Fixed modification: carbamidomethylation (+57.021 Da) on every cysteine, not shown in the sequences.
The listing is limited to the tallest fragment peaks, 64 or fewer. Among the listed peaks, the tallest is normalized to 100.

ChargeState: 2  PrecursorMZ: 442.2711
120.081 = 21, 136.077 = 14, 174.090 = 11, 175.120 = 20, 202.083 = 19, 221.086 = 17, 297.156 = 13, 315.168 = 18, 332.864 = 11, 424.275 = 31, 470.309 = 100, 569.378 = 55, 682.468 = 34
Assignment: NSIVPVVR
Estimated confidence: 0.98
Formula: C39H70N12O11; Calculated monoisotopic mass: 882.5287 Da; Intensity explained: 74%; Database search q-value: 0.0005; Taxon: Aspergillus oryzae
Marked peaks:
470.309: y4+
569.378: y5+
682.468: y6+
175.120: y1+
202.083: b2+
315.168: b3+
297.156: b3-H2O+
174.090: a2+

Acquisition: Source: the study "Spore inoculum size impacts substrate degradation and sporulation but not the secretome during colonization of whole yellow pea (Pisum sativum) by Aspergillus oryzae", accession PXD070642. The study's record names Lathyrus oleraceus and Aspergillus oryzae RIB40. Aqueous extracts of colonized peas; SDC lysis, TCEP/CAA reduction-alkylation, Lys-C/trypsin digestion, C18 cleanup; nanoLC C18 85 min gradient, Orbitrap Exploris 480 DDA HCD, technical triplicates. Experimental condition: material: aqueous extract of colonized pea; time: 7 days; medium: whole yellow pea (solid-state fermentation). The peptides come from proteins digested with trypsin. The instrument used was Orbitrap Exploris 480.